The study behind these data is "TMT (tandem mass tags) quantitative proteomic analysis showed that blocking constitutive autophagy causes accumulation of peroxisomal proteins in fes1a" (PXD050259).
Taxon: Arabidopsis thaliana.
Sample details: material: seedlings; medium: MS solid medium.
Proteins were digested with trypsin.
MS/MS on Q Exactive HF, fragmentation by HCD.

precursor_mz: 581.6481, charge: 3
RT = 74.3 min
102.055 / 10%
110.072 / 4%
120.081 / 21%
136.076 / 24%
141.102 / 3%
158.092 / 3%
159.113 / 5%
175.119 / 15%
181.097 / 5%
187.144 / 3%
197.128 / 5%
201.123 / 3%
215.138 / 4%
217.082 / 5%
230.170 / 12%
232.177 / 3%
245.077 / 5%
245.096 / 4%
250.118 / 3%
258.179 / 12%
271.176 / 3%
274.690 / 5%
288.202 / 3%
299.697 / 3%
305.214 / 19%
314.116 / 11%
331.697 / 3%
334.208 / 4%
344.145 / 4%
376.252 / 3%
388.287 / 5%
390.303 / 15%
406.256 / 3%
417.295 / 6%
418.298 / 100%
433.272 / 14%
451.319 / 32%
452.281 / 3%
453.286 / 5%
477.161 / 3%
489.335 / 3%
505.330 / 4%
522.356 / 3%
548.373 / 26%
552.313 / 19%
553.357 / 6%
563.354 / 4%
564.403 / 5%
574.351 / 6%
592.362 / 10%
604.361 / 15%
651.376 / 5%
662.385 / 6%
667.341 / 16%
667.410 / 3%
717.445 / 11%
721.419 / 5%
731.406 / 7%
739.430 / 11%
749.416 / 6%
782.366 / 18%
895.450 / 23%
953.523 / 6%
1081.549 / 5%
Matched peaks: y1 +R 175.119, y2 +I 288.202, y4 +YT 552.313, y5 +D 667.341, y6 +D 782.366, y7 +I 895.450, y9 +SV 1081.549, b1 +(tmtpro)-L 418.298, b3 +PM(ox) 662.385, b4 +S 749.416, y1-NH3 158.092, y2-NH3 271.176, b4-H2O 731.406, a1 390.303, a4 721.419, int. TI-CO 187.144, int. TI-H2O 197.128, int. TI 215.138, int. PM(ox) 245.096, int. IDD 344.145, immonium Y 136.076, tag ion 305.214
Candidates, best first:
#1 (tmtpro)-LPM(ox)SVIDDYTIR, very high, 99%
Precursor mass error: -1.2 ppm; Backbone bonds with an ion: 9 of 11; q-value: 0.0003; Taxon: Arabidopsis thaliana; Measured neutral mass: 1741.922 Da; Residues the ladder does not order: P2-M3, Y9-T10